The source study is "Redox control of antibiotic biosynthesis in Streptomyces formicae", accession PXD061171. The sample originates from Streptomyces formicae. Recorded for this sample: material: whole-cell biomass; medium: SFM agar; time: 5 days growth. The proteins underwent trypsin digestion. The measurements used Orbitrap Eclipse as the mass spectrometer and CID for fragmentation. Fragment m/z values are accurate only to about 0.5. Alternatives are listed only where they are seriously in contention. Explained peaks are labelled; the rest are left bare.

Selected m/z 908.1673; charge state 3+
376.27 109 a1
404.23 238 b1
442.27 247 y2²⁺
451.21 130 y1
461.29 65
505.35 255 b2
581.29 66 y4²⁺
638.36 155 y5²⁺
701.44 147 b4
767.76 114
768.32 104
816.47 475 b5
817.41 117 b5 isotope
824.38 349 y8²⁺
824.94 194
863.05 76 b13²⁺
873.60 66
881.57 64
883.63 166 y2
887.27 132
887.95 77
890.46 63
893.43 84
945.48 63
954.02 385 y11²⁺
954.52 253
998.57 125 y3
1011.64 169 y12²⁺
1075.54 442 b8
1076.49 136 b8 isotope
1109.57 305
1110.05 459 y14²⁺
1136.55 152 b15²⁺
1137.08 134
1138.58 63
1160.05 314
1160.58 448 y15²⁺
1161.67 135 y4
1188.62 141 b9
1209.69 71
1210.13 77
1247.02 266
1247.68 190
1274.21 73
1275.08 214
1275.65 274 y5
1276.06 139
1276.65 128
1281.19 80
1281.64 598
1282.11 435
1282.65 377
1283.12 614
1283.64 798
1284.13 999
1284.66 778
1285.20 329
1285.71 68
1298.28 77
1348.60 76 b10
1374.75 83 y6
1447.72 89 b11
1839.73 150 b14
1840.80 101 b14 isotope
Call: (tmtpro)-VTPVDSGDIC(cam)VNYDK(tmtpro)K(tmtpro)
P(correct): 0.99
Modified residues: a TMTpro tag on the N-terminus, carbamidomethylation on C10, a TMTpro tag on K15 and a TMTpro tag on K16; Formula: C101[13C]21H199N23[15N]6O37S; Calculated monoisotopic mass: 2721.4829 Da; Matched intensity: 41%; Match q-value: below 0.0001; Protein match: Thiamin ABC transporter, substrate-binding component (KY5_5798, A0A291QH25); Location: 133-148; Organism: Streptomyces formicae; Precursor neutral mass: 2721.480 Da